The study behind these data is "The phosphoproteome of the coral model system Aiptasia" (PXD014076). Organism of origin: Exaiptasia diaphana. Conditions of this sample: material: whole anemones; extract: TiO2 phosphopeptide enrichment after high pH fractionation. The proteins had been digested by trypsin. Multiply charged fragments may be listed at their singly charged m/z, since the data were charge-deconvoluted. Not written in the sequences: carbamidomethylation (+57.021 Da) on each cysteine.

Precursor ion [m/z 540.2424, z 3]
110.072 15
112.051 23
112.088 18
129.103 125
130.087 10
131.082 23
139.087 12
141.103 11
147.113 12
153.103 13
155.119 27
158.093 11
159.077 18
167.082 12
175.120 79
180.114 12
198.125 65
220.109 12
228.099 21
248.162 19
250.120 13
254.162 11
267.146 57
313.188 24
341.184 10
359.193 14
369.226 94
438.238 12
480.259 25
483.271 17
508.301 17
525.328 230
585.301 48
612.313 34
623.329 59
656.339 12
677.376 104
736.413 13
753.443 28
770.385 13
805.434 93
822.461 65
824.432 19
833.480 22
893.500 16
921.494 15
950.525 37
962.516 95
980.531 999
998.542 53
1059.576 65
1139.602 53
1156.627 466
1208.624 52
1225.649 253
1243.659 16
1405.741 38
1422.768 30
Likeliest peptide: S[+79.9663]KS[+79.9663]PPERPPPPNR
Confidence: 99%
Mass error: -0.7 ppm
Share of listed intensity explained: 34%
Backbone bonds with an ion: 7 of 12
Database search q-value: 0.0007
Protein: SH2 domain-containing protein (A0A913WW29)
Position in protein: 481-493
Order not shown by the fragments: S1-S3, P10-N12
Explained peaks:
- 175.120: y1
- 483.271: y4
- 677.376: y6
- 833.480: y7
- 962.516: y8
- 1059.576: y9
- 1156.627: y10
- 158.093: y1-NH3
- 1139.602: y10-NH3
- 1225.649: y11-H3PO4
- 198.125: b2-H3PO4
- 480.259: internal PPER
- 112.088: immonium R-NH3